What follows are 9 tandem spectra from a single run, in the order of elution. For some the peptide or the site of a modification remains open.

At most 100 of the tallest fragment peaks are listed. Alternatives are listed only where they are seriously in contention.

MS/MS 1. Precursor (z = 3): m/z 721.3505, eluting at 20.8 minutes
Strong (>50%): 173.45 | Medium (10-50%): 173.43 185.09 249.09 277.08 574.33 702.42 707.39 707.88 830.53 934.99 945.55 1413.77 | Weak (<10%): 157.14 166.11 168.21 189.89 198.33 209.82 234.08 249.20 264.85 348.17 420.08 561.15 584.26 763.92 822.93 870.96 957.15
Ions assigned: 707.39 -> y13^2, 702.42 -> y7, 574.33 -> y6, 1413.77 -> y13, 830.53 -> y8, 945.55 -> y9, 277.08 -> b2, 249.09 -> a2
Call: M[Oxidation]EQN[Deamidated]GATPEELDKKGTGALR
How sure: 0.85
Alternatives: M[Oxidation]EQ[Deamidated]NGATPEELDKKGTGALR (confidence 0.05)
Molecular formula: C88H148N26O35S
Matched intensity: 32%
Cleavages seen: 6 of 19

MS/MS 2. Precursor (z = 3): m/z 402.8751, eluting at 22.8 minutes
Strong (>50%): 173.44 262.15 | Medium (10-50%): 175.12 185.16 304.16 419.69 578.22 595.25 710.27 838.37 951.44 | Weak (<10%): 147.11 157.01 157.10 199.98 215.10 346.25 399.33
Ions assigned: 262.15 -> y2, 710.27 -> y5, 838.37 -> y6, 595.25 -> y4, 419.69 -> y6^2, 175.12 -> y1, 578.22 -> y4-NH3, 951.44 -> y7, 157.10 -> b2
Call: VGVIKDW[Dioxidation]DSR
How sure: 0.90
Alternatives: none found
Molecular formula: C52H83N15O18
Matched intensity: 54%
Cleavages seen: 7 of 9
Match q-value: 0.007

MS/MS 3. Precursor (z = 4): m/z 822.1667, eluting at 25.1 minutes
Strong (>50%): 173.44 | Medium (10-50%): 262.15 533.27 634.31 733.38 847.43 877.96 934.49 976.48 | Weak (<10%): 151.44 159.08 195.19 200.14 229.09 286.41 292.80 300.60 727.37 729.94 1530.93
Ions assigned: 634.31 -> y6, 847.43 -> y8, 877.96 -> b16^2, 262.15 -> y2, 533.27 -> y5, 733.38 -> y7, 976.48 -> y9, 934.49 -> b17^2, 200.14 -> b2, 229.09 -> internal NN
Call: AKLGAQQNRLESTQN[Deamidated]NLNNTLENVTAAESR
How sure: 0.20
Alternatives: AKLGAQQN[Deamidated]RLESTQNNLNNTLENVTAAESR (confidence 0.20); AKLGAQQNRLESTQNN[Deamidated]LNNTLENVTAAESR (confidence 0.15); AKLGAQQNRLESTQNNLN[Deamidated]NTLENVTAAESR (confidence 0.10)

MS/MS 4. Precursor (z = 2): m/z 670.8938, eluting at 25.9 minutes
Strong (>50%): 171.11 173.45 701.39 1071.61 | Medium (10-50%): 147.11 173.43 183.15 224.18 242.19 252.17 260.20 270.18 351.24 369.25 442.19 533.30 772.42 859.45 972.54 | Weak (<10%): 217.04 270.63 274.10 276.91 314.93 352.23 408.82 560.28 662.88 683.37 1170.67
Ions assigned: 701.39 -> y7, 1071.61 -> y11, 171.11 -> b1, 859.45 -> y9, 972.54 -> y10, 369.25 -> b3, 442.19 -> internal PATGD, 772.42 -> y8, 260.20 -> y2, 533.30 -> y5, 242.19 -> a2, 270.18 -> b2, 147.11 -> y1, 252.17 -> b2-H2O, 351.24 -> b3-H2O, 1170.67 -> y12, 683.37 -> y7-H2O, 352.23 -> b3-NH3, 274.10 -> internal TGD
Call: [Acetyl]-KVVISAPATGDLK
How sure: 0.90
Alternatives: none found
Molecular formula: C60H105N15O19
Matched intensity: 69%
Cleavages seen: 9 of 12
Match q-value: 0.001

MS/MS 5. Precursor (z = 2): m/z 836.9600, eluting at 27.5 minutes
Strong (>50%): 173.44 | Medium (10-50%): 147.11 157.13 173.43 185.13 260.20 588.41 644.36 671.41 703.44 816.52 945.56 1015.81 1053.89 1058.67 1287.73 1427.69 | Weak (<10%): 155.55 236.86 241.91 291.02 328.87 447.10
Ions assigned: 157.13 -> a2, 945.56 -> y8, 185.13 -> b2, 1058.67 -> y9, 147.11 -> y1, 816.52 -> y7, 703.44 -> y6, 1287.73 -> y11, 588.41 -> y5, 260.20 -> y2, 644.36 -> y11^2
Call: ALSNN[Deamidated]NIELDKSLIK
How sure: 0.45
Alternatives: ALSNNN[Deamidated]IELDKSLIK (confidence 0.30); ALSN[Deamidated]NNIELDKSLIK (confidence 0.10)

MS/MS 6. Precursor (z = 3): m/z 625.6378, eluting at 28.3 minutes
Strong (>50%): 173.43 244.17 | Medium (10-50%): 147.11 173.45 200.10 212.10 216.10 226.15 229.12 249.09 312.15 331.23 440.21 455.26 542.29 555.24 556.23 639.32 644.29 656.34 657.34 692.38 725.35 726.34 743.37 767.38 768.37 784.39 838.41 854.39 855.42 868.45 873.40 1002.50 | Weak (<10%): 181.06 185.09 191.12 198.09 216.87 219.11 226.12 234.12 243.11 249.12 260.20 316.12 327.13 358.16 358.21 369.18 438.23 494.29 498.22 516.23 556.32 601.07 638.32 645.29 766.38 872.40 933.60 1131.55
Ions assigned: 244.17 -> y2, 455.26 -> y4, 855.42 -> y8, 656.34 -> y6, 784.39 -> y7, 542.29 -> y5, 767.38 -> y7-NH3, 1002.50 -> y9, 854.39 -> b8-H2O, 147.11 -> y1, 725.35 -> b7-H2O, 644.29 -> b6, 555.24 -> b5-H2O, 200.10 -> internal AQ, 212.10 -> internal PN, 556.23 -> b5-NH3, 838.41 -> y8-NH3, 440.21 -> b4-H2O, 639.32 -> y6-NH3, 312.15 -> b3-NH3, 216.10 -> b2, 873.40 -> y16^2, 229.12 -> internal VE, 226.15 -> y2-H2O, 726.34 -> b7-NH3, 1131.55 -> y10, 638.32 -> y6-H2O, 219.11 -> internal FA, 766.38 -> y7-H2O, 316.12 -> internal EDA, 358.21 -> y3, 198.09 -> b2-H2O, 438.23 -> y4-NH3, 243.11 -> internal QN, 872.40 -> b8, 191.12 -> internal FA-CO, 185.09 -> internal SP, 358.16 -> internal IED
Call: QSIEDAVEFAQNSPNPK at M+1
How sure: 0.99
Alternatives: none found
Molecular formula: C80H124N22O30
Matched intensity: 65%
Cleavages seen: 13 of 16
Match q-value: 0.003

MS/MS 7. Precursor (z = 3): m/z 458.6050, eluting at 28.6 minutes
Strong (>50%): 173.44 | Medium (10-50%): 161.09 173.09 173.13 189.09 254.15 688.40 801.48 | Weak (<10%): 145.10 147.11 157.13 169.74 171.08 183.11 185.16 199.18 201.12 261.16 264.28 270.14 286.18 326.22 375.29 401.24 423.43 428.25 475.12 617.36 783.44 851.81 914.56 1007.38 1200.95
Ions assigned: 688.40 -> y6, 161.09 -> a2, 801.48 -> y7, 189.09 -> b2, 147.11 -> y1, 914.56 -> y8, 428.25 -> internal LAN[Deamidated]K, 401.24 -> y7^2, 286.18 -> internal TAL, 617.36 -> y5, 171.08 -> b2-H2O, 261.16 -> y2, 270.14 -> b3-H2O
Call: STVTALLAN[Deamidated]KLNK
How sure: 0.85
Alternatives: STVTALLANKLN[Deamidated]K (confidence 0.10)
Molecular formula: C60H108N16O20
Matched intensity: 36%
Cleavages seen: 7 of 12
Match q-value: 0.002

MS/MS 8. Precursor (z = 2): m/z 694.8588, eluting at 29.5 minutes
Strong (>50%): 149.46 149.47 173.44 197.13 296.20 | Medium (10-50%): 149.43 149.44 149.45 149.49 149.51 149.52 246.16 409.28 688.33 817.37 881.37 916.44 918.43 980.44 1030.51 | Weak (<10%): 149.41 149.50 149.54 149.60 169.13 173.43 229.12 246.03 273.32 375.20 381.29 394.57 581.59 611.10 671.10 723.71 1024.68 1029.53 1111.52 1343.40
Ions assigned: 197.13 -> b2, 296.20 -> b3, 817.37 -> y7-CH4SO, 409.28 -> b4, 881.37 -> y7, 916.44 -> y8-CH4SO, 246.16 -> y2, 980.44 -> y8, 688.33 -> y6-CH4SO, 169.13 -> a2, 381.29 -> a4, 375.20 -> y3
Call: [Delta:H(2)C(2)]-IGVLVEM[Oxidation]ETEAR
How sure: 0.85
Alternatives: none found
Matched intensity: 32%
Cleavages seen: 6 of 11
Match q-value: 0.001

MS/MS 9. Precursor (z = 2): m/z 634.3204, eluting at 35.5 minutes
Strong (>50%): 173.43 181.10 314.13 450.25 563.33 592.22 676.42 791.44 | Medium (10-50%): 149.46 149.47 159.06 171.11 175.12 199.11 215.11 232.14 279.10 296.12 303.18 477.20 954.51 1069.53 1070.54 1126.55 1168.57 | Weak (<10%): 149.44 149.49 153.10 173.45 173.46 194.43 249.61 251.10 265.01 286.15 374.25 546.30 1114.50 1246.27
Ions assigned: 314.13 -> b3, 791.44 -> y7, 563.33 -> y5, 676.42 -> y6, 450.25 -> y4, 181.10 -> b2-H2O, 592.22 -> b5, 954.51 -> y8, 1126.55 -> y10, 1069.53 -> y9, 199.11 -> b2, 303.18 -> y3, 175.12 -> y1, 171.11 -> a2, 232.14 -> y2, 296.12 -> b3-H2O, 477.20 -> b4, 279.10 -> internal DY, 215.11 -> y2-NH3, 546.30 -> y5-NH3, 286.15 -> y3-NH3, 251.10 -> internal DY-CO
Call: [Acetyl]-VGDYDIIFAGR
How sure: 0.90
Alternatives: none found
Molecular formula: C58H86N14O18
Matched intensity: 77%
Cleavages seen: 10 of 10
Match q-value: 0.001

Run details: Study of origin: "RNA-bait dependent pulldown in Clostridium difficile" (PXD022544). The sample was obtained from Clostridioides difficile 630. RNA-binding proteins of Clostridium difficile strain 630 were captured from cell lysate with biotinylated bait RNAs on streptavidin beads and identified by mass spectrometry. Enzyme used for proteolysis: trypsin. Measured on Orbitrap Fusion (HCD).